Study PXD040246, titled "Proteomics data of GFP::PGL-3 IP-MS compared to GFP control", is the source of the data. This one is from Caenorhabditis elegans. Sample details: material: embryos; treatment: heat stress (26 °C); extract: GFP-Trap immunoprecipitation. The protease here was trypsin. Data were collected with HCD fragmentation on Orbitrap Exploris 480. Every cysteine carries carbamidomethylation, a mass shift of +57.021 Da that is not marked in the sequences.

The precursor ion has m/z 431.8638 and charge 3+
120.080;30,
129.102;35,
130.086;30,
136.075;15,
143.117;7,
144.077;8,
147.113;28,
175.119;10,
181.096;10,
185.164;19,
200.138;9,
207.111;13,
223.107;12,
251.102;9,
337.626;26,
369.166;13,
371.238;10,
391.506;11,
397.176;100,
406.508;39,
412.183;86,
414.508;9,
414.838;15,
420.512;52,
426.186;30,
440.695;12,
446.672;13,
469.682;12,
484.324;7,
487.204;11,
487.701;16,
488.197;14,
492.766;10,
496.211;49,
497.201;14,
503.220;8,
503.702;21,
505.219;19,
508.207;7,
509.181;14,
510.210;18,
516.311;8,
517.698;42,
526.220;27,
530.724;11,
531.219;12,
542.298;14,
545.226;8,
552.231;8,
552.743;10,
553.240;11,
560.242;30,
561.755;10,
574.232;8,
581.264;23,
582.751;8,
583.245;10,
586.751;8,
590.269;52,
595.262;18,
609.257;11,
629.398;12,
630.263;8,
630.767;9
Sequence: not identified
Neutral mass: 1292.570 Da